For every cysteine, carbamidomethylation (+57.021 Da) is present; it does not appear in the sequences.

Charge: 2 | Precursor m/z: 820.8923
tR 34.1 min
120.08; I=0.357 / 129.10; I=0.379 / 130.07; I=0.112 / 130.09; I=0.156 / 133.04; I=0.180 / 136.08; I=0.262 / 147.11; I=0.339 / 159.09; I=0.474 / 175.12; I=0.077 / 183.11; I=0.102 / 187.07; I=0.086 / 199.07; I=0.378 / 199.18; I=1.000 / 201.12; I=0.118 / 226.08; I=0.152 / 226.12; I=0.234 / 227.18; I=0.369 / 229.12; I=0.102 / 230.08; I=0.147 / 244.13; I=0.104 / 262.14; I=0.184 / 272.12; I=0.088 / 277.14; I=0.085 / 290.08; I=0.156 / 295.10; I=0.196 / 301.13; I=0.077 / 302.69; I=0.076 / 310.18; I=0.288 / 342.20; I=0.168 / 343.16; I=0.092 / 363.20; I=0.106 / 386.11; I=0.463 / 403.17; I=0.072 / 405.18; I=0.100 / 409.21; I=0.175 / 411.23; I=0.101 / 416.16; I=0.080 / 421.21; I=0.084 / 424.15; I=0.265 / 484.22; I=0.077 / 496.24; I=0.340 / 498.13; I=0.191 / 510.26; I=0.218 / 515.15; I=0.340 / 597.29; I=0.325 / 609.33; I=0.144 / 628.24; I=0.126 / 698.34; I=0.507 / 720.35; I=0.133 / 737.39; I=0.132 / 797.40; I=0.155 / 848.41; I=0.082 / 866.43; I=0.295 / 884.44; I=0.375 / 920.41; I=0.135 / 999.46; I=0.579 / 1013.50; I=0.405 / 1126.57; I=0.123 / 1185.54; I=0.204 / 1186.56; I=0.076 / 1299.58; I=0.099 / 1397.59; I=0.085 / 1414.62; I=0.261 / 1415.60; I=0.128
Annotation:
199.18,a2
999.46,y9
698.34,y6
159.09,immonium W
129.10,y1-H2O
884.44,y8
227.18,b2
120.08,immonium F
147.11,y1
597.29,y5
866.43,y8-H2O
1414.62,y12
510.26,y4
1185.54,y10
262.14,y2
409.21,y3
342.20,b3
130.09,y1-NH3
797.40,y7
230.08,DN internal
201.12,VT internal
244.13,y2-H2O
183.11,VT-H2O internal
229.12,LD internal
1299.58,y11
343.16,LDN internal
1397.59,y12-NH3
416.16,DNW internal
301.13,NW internal
Putative peptide: LLDNWDSVTSTFS[+27.9949]K
ID confidence: fairly confident, 90%
Other candidates: none found
PTMs: formylation on S13; Elemental formula: C73H109N17O26; Calculated monoisotopic mass: 1639.7730 Da; Error: -1.8 ppm; Explained intensity: 56%; Cleavages seen: 12 of 13; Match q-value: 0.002; Source protein: Apolipoprotein A-I (APOA1, P02647); Order taken from the database: none

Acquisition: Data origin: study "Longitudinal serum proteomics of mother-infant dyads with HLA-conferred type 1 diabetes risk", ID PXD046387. Material from Homo sapiens was analysed. Serum diluted in 8 M urea, reduced (DTT), alkylated (IAA), trypsin digested, SepPak desalted; 500 ng on EASY-nLC 1200 with 40 cm C18 column, Q Exactive HF, data-dependent top-15 HCD. The sample: material: serum; clinical group: HLA-conferred type 1 diabetes risk; time: time of delivery. Enzymatic digestion was performed using trypsin. The spectra come from Q Exactive HF, and fragmentation was by HCD.